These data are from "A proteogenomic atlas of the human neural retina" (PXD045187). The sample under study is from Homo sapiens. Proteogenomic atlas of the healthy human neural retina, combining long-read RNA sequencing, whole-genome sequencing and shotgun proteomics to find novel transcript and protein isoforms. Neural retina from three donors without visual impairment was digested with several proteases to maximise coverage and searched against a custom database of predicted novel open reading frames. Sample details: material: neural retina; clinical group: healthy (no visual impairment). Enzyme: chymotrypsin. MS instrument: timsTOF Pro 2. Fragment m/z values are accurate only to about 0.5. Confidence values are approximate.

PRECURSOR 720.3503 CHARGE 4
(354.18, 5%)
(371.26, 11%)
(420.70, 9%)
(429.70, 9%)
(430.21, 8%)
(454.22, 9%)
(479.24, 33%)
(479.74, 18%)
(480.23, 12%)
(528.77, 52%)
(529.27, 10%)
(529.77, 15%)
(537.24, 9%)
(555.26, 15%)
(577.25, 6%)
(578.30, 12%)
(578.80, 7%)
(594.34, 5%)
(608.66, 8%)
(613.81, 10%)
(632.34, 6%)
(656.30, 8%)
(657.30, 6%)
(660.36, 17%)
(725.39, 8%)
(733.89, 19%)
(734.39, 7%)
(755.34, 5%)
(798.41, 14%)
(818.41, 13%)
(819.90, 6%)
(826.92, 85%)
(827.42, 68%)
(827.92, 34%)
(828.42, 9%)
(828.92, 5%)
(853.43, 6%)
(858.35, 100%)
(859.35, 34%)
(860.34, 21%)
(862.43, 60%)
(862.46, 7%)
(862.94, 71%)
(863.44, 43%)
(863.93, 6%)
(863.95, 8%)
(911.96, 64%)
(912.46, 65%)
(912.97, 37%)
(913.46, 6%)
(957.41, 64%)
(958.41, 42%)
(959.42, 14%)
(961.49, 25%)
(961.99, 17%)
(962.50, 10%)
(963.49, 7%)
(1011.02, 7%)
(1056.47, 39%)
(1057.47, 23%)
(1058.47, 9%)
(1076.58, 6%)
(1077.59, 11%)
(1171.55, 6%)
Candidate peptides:
- HC[+57.0215]GVTTSDVVVAGEFDQGSSSEKIQKL, 90%
Calculated monoisotopic mass: 2877.3815 Da
Bonds covered: 12 of 26
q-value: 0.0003
Protein match: Chymotrypsinogen A (P00766)
Protein positions: 57-83
Species: Bos taurus
Observed mass: 2877.372 Da
Residues whose order the peaks leave open: H1-V4, S7-D8, D16-Q17, G18-L27
Matched peaks: 1076.58 y10; 660.36 y12++; 733.89 y13++; 798.41 y14++; 826.92 y15++; 862.43 y16++; 911.96 y17++; 961.49 y18++; 1011.02 y19++; 454.22 b4; 555.26 b5; 656.30 b6; 858.35 b8; 429.70 b8++; 957.41 b9; 479.24 b9++; 1056.47 b10; 528.77 b10++; 578.30 b11++; 613.81 b12++; 371.26 y3-NH3; 853.43 y16-H2O++; 537.24 b5-H2O; 859.35 b8 M+1; 958.41 b9 M+1; 1057.47 b10 M+1